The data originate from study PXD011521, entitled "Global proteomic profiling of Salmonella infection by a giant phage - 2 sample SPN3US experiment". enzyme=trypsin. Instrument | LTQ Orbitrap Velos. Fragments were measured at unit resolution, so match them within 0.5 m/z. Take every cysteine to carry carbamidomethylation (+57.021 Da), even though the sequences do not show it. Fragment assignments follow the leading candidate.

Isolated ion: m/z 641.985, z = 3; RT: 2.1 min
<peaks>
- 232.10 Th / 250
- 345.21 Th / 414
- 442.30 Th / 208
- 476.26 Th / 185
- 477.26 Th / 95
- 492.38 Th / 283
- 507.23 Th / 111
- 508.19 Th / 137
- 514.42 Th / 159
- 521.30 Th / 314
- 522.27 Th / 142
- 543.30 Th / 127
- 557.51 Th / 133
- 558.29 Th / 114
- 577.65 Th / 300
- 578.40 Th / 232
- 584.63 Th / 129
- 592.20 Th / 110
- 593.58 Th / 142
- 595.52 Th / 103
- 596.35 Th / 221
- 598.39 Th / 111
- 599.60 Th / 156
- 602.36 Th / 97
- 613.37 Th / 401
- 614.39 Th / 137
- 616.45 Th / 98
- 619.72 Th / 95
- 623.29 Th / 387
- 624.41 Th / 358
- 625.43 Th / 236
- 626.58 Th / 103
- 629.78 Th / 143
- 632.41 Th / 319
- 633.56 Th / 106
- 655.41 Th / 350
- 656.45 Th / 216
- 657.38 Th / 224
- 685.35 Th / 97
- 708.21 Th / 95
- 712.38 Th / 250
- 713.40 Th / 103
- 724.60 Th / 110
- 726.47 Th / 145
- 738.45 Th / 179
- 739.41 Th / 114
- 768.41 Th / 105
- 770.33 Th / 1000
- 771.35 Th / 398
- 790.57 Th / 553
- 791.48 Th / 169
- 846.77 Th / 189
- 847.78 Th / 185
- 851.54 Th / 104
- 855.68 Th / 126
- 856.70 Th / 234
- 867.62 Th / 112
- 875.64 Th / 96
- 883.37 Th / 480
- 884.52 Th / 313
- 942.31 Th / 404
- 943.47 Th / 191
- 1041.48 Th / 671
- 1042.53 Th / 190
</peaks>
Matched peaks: y2+ +GR = 232.10 | y3+ +L = 345.21 | y4+ +M[Dioxidation] = 508.19 | y5+ +F = 655.41 | y6+ +D = 770.33 | y7+ +I = 883.37 | y7++ = 442.30 | y15++ = 855.68 | b6+ = 613.37 | b7+ +V = 712.38 | b9+ +DD = 942.31 | b10+ +V = 1041.48 | b10++ = 521.30 | b11++ +I = 577.65 | b14++ +DFM[Dioxidation] = 790.57 | b16++ +LG = 875.64 | b6+ M+1 = 614.39 | b7+ M+1 = 713.40 | y6+ M+1 = 771.35 | y7+ M+1 = 884.52 | b9+ M+1 = 943.47 | b10+ M+1 = 1042.53
Sequences that fit:
1. LTNANVVDDVIDFM[Dioxidation]LGR, medium
Neutral mass: 1922.933 Da